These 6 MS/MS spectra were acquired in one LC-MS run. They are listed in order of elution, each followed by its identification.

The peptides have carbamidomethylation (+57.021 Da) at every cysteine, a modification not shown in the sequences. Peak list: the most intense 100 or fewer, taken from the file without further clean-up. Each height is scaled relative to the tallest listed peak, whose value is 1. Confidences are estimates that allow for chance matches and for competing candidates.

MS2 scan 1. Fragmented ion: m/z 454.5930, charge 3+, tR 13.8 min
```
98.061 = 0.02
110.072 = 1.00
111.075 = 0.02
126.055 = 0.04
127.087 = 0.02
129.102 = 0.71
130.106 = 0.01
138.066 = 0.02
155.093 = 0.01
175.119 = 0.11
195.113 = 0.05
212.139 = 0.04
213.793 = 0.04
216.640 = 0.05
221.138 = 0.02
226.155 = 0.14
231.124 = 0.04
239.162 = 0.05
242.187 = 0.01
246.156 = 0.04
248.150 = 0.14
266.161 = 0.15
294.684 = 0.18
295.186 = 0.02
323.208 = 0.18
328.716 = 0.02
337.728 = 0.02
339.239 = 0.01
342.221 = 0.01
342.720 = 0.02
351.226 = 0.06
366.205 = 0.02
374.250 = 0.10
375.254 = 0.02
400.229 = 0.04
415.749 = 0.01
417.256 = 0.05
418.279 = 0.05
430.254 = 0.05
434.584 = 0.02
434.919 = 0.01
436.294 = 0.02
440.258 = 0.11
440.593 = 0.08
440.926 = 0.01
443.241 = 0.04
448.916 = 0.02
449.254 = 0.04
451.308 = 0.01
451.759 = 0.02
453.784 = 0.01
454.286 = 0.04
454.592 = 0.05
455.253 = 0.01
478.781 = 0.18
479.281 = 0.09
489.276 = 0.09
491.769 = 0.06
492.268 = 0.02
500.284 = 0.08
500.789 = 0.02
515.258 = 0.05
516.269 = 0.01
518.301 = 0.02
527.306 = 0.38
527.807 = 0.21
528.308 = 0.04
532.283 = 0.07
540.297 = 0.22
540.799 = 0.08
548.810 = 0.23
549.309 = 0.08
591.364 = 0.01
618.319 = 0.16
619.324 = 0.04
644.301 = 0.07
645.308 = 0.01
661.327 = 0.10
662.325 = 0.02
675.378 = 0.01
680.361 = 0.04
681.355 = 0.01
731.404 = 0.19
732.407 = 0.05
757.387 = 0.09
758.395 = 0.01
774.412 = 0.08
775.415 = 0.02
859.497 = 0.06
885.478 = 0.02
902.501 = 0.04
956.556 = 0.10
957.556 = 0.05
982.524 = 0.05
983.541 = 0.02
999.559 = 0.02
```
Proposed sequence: HKPPKLEDK[Carbamyl]AR
Estimated confidence: fairly confident, 90%
Modifications: carbamylation on K9 | Chemical formula: C59H100N20O17 | Share of listed intensity explained: 53% | Order taken from the database: H1-K2
Explained peaks: imm(H) at 110.072, imm(H) M+1 at 111.075, y1 at 175.119, internal PP at 195.113, internal KP at 226.155, internal KL at 242.187, y2 at 246.156, b2-H2O at 248.150, b2 at 266.161, b5²⁺ at 294.684, b5²⁺ M+1 at 295.186, internal KPP at 323.208, internal PKL at 339.239, b6-H2O²⁺ at 342.221, b6²⁺ at 351.226, y3-NH3 at 400.229, b7²⁺ at 415.749, y3 at 417.256, internal PPKL at 436.294, b4-NH3 at 443.241, parent-NH3³⁺ at 448.916, parent-NH3³⁺ M+1 at 449.254, y7²⁺ at 451.759, parent³⁺ at 454.592, y8-NH3²⁺ at 491.769, y8-NH3²⁺ M+1 at 492.268, y8²⁺ at 500.284, y8²⁺ M+1 at 500.789, y4-NH3 at 515.258, y4 at 532.283, y9-NH3²⁺ at 540.297, y9-NH3²⁺ M+1 at 540.799, y9²⁺ at 548.810, y9²⁺ M+1 at 549.309, y5-NH3 at 644.301, y5-NH3 M+1 at 645.308, y5 at 661.327, y5 M+1 at 662.325, internal PPKLED at 680.361, y6-NH3 at 757.387, y6-NH3 M+1 at 758.395, y6 at 774.412, y6 M+1 at 775.415, y7-NH3 at 885.478, y7 at 902.501, y8-NH3 at 982.524, y8 at 999.559

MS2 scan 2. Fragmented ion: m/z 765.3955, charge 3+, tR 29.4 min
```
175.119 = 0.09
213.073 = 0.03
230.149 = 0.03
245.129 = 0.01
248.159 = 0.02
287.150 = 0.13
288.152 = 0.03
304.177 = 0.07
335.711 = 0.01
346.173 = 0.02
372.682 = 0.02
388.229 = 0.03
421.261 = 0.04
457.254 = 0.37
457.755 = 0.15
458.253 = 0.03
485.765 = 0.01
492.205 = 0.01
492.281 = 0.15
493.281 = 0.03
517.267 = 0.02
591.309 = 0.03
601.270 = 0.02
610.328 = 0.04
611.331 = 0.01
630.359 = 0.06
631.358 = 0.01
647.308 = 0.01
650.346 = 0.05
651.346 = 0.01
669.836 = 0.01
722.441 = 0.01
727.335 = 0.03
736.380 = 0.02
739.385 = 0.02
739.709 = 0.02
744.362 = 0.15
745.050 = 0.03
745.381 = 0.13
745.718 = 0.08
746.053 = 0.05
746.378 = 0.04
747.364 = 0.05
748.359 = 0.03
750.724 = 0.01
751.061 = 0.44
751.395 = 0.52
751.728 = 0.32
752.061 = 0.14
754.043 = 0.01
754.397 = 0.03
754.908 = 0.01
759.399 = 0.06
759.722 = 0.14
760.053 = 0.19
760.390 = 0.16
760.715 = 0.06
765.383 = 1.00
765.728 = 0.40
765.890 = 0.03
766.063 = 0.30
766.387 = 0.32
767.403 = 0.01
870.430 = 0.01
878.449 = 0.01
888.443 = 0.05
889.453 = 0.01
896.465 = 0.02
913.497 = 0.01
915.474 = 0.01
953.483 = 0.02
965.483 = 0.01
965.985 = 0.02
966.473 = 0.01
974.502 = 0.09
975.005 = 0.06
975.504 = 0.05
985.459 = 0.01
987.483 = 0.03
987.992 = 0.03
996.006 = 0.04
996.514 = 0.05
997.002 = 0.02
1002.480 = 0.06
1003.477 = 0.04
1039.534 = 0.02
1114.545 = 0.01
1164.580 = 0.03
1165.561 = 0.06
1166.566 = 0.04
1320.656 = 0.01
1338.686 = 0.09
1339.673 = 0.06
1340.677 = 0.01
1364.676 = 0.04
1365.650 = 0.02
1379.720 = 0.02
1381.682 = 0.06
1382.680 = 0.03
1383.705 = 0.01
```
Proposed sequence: FRPIRQDGPGGPTK[Carbamyl]PGTQGER
Estimated confidence: fairly confident, 90%
Modifications: carbamylation on K14 | Chemical formula: C97H156N34O31 | Share of listed intensity explained: 29% | Order taken from the database: F1-R2, P3-R5, Q6-D7, P9-G11, P12-T13, G16-T17, Q18-G19
Explained peaks: y1 at 175.119, y4²⁺ at 245.129, b2-NH3 at 287.150, b2-NH3 M+1 at 288.152, b2 at 304.177, b5²⁺ at 335.711, y7²⁺ at 372.682, b7²⁺ at 457.254, b7²⁺ M+1 at 457.755, b7²⁺ M+2 at 458.253, b8²⁺ at 485.765, b11²⁺ at 591.309, internal PIRQD at 610.328, internal PIRQD M+1 at 611.331, y6 at 647.308, y7-NH3 at 727.335, y7 at 744.362, parent-H2O³⁺ at 759.399, parent-NH3³⁺ at 759.722, parent-NH3³⁺ M+1 at 760.053, parent-NH3³⁺ M+2 at 760.390, b14-NH3²⁺ at 767.403, b7-NH3 at 896.465, b7 at 913.497, y8 at 915.474, b8-NH3 at 953.483, b19-NH3²⁺ at 987.483, b19-NH3²⁺ M+1 at 987.992, b19²⁺ at 996.006, b19²⁺ M+1 at 996.514, b11-NH3 at 1164.580, y14-NH3 at 1364.676, b13 at 1379.720, y14 at 1381.682, y14 M+1 at 1382.680

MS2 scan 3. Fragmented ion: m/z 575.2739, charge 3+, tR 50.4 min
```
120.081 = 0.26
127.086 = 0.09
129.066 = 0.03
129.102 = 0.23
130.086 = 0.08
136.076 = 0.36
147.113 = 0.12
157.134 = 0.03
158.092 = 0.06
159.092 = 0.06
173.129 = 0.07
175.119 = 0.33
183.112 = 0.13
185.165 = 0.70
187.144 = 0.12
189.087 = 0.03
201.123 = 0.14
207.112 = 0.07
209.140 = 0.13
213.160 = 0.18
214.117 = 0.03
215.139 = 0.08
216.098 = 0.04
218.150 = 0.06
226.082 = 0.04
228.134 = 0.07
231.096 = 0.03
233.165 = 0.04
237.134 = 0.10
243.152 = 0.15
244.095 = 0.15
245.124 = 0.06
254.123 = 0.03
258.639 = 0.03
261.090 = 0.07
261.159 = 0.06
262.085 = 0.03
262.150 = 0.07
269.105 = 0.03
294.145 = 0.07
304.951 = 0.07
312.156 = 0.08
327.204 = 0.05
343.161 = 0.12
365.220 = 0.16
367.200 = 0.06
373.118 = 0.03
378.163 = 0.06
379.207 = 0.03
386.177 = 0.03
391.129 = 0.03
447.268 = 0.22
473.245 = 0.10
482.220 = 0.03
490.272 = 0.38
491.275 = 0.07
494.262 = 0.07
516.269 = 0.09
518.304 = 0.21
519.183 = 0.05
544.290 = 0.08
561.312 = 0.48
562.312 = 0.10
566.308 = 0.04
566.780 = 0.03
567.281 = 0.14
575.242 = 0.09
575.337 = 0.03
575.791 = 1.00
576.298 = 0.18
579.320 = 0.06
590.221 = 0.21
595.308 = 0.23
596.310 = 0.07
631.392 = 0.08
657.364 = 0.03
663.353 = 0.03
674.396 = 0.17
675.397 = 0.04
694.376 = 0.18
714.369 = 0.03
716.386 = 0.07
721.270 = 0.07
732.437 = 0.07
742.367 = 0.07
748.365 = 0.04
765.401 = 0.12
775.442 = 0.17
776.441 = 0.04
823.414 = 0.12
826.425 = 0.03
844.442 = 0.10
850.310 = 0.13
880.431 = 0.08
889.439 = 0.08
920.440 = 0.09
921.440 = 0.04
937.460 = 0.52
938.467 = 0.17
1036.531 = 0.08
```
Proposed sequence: CTEQAMEVTLAGK[Carbamyl]SR
Estimated confidence: fairly confident, 90%
Modifications: carbamylation on K13 | Chemical formula: C68H118N22O26S2 | Share of listed intensity explained: 23% | Order taken from the database: C1-T2, G12-K13
Explained peaks: y1-NH3 at 158.092, y1 at 175.119, y2-NH3 at 245.124, b2 at 262.085, y2 at 262.150, b3-H2O at 373.118, b3 at 391.129, y4-NH3 at 473.245, y4 at 490.272, y4 M+1 at 491.275, b4 at 519.183, y5-NH3 at 544.290, y5 at 561.312, y5 M+1 at 562.312, b5 at 590.221, y6-NH3 at 657.364, y6 at 674.396, y6 M+1 at 675.397, b6 at 721.270, y7 at 775.442, y7 M+1 at 776.441, b7 at 850.310

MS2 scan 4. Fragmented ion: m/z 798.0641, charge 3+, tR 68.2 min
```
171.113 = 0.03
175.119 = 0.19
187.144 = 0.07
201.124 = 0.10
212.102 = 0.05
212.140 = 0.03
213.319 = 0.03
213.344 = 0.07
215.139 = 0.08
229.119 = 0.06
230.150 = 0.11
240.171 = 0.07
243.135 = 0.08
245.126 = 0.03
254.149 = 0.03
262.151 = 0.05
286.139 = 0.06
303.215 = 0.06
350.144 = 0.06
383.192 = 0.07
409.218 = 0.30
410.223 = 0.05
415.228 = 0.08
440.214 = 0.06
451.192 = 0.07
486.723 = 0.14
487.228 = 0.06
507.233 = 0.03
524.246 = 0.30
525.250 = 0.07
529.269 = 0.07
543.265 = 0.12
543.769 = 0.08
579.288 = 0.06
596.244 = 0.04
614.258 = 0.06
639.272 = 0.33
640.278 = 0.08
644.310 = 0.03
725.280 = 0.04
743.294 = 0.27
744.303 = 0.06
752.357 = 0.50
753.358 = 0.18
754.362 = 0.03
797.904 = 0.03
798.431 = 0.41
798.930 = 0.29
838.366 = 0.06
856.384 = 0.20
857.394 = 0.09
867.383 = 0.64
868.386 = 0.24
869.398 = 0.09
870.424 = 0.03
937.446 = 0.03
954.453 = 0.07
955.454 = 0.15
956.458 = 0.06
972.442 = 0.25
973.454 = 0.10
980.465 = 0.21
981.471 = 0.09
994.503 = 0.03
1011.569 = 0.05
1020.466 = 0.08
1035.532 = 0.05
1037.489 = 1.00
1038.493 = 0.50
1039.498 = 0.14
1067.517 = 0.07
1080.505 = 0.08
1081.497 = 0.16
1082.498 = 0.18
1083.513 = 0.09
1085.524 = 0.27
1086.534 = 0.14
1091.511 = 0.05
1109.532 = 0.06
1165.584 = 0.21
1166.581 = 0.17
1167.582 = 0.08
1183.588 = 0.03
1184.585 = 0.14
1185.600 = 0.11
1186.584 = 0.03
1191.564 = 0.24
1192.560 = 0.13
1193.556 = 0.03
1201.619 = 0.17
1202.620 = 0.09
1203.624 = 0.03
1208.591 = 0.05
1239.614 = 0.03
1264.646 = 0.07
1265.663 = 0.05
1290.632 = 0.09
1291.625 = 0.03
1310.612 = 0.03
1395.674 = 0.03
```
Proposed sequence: TKPDHTYEIVK[Carbamyl]GLDIDDFSR
Estimated confidence: fairly confident, 90%
Modifications: carbamylation on K11 | Chemical formula: C105H162N28O36 | Share of listed intensity explained: 66% | Order taken from the database: T1-K2, P3-H5, T6-E8
Explained peaks: internal GL at 171.113, y1 at 175.119, internal LD-CO at 201.124, b2-H2O at 212.140, internal EI-CO at 215.139, internal LD at 229.119, b2 at 230.150, internal EI at 243.135, y2-NH3 at 245.126, y2 at 262.151, internal GLD at 286.139, internal PDH at 350.144, y3 at 409.218, y3 M+1 at 410.223, internal PDHT at 451.192, b8²⁺ at 486.723, b8²⁺ M+1 at 487.228, y4 at 524.246, y4 M+1 at 525.250, b9²⁺ at 543.265, b9²⁺ M+1 at 543.769, b5 at 579.288, internal PDHTY at 614.258, y5 at 639.272, y5 M+1 at 640.278, internal PDHTYE at 743.294, internal PDHTYE M+1 at 744.303, y6 at 752.357, y6 M+1 at 753.358, y6 M+2 at 754.362, y7 at 867.383, y7 M+1 at 868.386, b8 at 972.442, b8 M+1 at 973.454, y8 at 980.465, y8 M+1 at 981.471, y9-NH3 at 1020.466, y9 at 1037.489, y9 M+1 at 1038.493, y9 M+2 at 1039.498, b9-H2O at 1067.517, b9 at 1085.524, b9 M+1 at 1086.534, b19²⁺ at 1109.532, b10 at 1184.585, y10-NH3 at 1191.564, y10-NH3 M+1 at 1192.560, y10-NH3 M+2 at 1193.556, y10 at 1208.591, y11-NH3 at 1290.632, y11-NH3 M+1 at 1291.625

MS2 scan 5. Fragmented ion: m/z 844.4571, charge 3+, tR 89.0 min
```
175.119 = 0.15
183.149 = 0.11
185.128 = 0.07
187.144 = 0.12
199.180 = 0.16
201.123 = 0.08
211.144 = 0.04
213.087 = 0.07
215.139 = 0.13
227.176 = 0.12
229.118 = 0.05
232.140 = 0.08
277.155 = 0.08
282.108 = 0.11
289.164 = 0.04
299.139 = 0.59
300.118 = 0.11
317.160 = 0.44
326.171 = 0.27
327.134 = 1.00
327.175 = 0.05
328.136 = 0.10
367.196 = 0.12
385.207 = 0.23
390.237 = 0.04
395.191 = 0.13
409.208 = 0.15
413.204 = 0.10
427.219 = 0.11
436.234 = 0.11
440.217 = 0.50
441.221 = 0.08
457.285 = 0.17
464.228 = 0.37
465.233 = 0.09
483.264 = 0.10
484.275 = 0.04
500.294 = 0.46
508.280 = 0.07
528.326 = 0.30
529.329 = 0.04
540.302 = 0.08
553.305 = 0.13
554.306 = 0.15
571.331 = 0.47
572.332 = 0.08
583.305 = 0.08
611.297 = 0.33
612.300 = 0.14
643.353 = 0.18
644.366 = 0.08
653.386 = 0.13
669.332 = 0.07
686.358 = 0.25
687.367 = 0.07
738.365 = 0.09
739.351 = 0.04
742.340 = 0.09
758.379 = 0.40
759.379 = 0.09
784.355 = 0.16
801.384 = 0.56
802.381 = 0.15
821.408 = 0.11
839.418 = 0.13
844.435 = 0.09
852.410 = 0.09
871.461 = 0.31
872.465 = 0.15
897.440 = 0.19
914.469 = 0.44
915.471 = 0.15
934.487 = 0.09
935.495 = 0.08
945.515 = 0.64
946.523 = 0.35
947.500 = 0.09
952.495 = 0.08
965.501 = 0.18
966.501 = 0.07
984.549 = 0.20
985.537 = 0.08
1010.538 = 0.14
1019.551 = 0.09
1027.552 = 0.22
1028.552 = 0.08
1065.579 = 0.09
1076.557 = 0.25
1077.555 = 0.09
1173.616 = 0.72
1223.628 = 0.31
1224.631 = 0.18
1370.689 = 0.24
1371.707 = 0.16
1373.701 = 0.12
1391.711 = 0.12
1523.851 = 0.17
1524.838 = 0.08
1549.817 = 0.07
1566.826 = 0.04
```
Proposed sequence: YYILPDSLPLDTLLIDDAPK[Carbamyl]GR
Estimated confidence: fairly confident, 90%
Modifications: carbamylation on K20 | Chemical formula: C116H183N27O36 | Share of listed intensity explained: 44% | Order taken from the database: P5-S7, P9-T12, P19-K20
Explained peaks: y1 at 175.119, y2 at 232.140, internal PDS-H2O at 282.108, a2 at 299.139, internal PDS at 300.118, internal LPD at 326.171, b2 at 327.134, internal LPD M+1 at 327.175, b2 M+1 at 328.136, internal YIL at 390.237, internal LPDS at 413.204, internal PLDT at 427.219, b3 at 440.217, b3 M+1 at 441.221, y4-NH3 at 483.264, y4 at 500.294, internal PLDTL at 540.302, b4 at 553.305, y5-NH3 at 554.306, y5 at 571.331, y5 M+1 at 572.332, internal PLDTLL at 653.386, y6-NH3 at 669.332, y6 at 686.358, y6 M+1 at 687.367, y7-NH3 at 784.355, y7 at 801.384, y7 M+1 at 802.381, b7 at 852.410, y8-NH3 at 897.440, y8 at 914.469, y8 M+1 at 915.471, b8 at 965.501, b8 M+1 at 966.501, y9 at 1027.552, y9 M+1 at 1028.552, b12-H2O at 1373.701, b12 at 1391.711, y14-NH3 at 1549.817

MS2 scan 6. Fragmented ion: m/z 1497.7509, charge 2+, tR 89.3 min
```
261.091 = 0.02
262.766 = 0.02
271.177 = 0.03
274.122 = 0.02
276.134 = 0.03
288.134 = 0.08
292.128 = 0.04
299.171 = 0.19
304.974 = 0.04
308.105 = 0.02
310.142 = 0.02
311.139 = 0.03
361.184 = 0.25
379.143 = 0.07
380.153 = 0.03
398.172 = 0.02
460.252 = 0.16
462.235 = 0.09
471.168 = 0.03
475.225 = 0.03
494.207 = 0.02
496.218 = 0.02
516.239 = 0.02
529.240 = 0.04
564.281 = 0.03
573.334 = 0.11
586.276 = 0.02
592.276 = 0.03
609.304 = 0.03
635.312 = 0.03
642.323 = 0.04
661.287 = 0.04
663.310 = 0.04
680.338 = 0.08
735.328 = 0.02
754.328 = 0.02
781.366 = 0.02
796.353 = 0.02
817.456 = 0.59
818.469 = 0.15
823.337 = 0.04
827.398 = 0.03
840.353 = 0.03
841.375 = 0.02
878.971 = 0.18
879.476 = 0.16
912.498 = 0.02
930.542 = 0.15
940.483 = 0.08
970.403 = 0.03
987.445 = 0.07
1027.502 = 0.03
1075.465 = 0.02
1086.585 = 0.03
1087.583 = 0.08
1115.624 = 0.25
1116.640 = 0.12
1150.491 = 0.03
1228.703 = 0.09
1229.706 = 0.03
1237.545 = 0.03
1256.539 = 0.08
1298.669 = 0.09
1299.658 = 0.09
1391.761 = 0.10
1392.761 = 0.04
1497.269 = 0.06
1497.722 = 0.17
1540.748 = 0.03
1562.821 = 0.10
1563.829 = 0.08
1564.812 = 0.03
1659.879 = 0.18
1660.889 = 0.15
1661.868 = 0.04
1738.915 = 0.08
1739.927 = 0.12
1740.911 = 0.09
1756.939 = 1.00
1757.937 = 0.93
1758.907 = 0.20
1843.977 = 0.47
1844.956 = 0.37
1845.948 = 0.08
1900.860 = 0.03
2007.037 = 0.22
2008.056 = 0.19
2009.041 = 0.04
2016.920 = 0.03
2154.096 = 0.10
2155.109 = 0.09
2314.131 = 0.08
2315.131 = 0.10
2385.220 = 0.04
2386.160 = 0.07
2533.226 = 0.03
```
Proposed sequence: NALYFACFYSPPGNYIGQLPFIVGER as its M+1 isotope
Estimated confidence: fairly confident, 90%
Modifications: only the fixed ones | Chemical formula: C142H201N33O37S | Share of listed intensity explained: 71% | Order taken from the database: N1-L3, G13-N14, G17-Q18, P20-F21, G24-R26
Explained peaks: a3 at 271.177, b3 at 299.171, internal CF at 308.105, internal YF at 311.139, y3 at 361.184, internal FAC at 379.143, internal FYS at 398.172, y4 at 460.252, b4 at 462.235, internal CFY at 471.168, internal PPGNY at 529.240, y5 at 573.334, b5-NH3 at 592.276, b5 at 609.304, internal PPGNYI at 642.323, b6-NH3 at 663.310, b6 at 680.338, y7 at 817.456, b7-NH3 at 823.337, y16²⁺ at 878.971, y16²⁺ M+1 at 879.476, y8 at 930.542, b8-NH3 at 970.403, b8 at 987.445, y10 at 1115.624, b9 at 1150.491, y11 at 1228.703, y11 M+1 at 1229.706, b10 at 1237.545, y12 at 1391.761, y12 M+1 at 1392.761, y14 at 1562.821, y14 M+1 at 1563.829, y15 at 1659.879, y15 M+1 at 1660.889, y16-H2O at 1738.915, y16-NH3 at 1739.927, y16 at 1756.939, y16 M+1 at 1757.937, y17 at 1843.977, y18 at 2007.037, y18 M+1 at 2008.056, y19 at 2154.096, y19 M+1 at 2155.109, y20 at 2314.131, y20 M+1 at 2315.131

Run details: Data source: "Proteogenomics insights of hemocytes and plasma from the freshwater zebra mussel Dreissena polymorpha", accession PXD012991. Organism of origin: Dreissena polymorpha. Digestion of the proteins employed trypsin. The spectra were recorded on Q Exactive.